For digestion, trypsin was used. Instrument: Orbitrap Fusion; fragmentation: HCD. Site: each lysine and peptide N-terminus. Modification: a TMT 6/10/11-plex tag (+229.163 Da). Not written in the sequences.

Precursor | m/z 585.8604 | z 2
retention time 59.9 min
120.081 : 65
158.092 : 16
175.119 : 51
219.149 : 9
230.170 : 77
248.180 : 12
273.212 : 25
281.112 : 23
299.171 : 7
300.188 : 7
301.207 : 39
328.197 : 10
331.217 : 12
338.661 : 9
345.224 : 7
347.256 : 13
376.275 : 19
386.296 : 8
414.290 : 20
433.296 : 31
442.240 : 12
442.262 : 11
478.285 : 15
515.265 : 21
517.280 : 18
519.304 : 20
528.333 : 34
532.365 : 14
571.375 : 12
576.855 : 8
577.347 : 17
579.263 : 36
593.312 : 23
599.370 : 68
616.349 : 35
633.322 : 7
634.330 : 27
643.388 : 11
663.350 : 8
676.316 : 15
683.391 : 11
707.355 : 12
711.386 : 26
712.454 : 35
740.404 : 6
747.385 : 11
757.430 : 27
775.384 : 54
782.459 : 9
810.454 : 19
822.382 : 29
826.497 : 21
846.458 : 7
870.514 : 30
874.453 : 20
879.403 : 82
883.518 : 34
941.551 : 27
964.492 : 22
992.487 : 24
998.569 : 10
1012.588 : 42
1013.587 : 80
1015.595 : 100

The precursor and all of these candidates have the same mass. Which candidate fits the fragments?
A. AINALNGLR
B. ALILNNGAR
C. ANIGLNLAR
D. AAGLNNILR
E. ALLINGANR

Candidate A.

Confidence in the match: 0.99
Ion assignments:
- 175.12: y1
- 345.22: y3
- 643.39: y6
- 757.43: y7
- 870.51: y8
- 301.21: b1
- 414.29: b2
- 528.33: b3
- 599.37: b4
- 712.45: b5
- 826.50: b6
- 883.52: b7
- 158.09: y1-NH3
- 328.20: y3-NH3
- 442.24: y4-NH3
- 740.40: y7-NH3
- 273.21: a1
- 386.30: a2
- 571.38: a4
- 576.86: precursor-H2O 2+
- 577.35: precursor-NH3 2+
- 299.17: int INA
- 230.17: tag ion